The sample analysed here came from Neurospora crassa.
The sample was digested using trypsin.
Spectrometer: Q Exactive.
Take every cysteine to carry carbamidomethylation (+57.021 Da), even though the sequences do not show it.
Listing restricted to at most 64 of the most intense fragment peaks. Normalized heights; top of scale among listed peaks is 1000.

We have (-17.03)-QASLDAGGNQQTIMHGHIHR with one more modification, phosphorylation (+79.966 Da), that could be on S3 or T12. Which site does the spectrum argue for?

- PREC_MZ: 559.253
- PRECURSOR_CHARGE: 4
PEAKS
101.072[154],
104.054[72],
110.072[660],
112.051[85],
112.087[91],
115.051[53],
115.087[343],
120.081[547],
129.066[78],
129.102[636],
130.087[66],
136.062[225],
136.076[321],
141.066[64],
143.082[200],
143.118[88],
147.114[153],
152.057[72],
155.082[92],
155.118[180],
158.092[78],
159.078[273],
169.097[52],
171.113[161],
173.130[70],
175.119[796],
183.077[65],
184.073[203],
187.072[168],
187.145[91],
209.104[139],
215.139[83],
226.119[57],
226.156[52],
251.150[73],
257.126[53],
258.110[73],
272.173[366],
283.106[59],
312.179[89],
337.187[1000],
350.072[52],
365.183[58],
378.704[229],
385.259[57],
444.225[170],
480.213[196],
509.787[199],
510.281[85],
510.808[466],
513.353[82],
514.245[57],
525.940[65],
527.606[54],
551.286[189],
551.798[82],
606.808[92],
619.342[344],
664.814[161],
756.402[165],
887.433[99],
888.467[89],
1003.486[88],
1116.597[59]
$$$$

The residue carrying it is S3: (-17.03)-QAS(+79.97)LDAGGNQQTIMHGHIHR. What is seen for b3 at 350.072 and y9++ at 551.286 fits S3 and does not fit T12.

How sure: confident, 99%
Peak identities: 175.119: y1; 312.179: y2; 619.342: y5; 756.402: y6; 378.704: y6++; 887.433: y7; 444.225: y7++; 551.286: y9++; 183.077: b2; 350.072: b3; 158.092: y1-NH3; 606.808: y10-NH3++; 365.183: b4-H3PO4; 480.213: b5-H3PO4; 155.082: a2; 101.072: imm Q; 104.054: imm M; 110.072: imm H; 112.087: imm R-NH3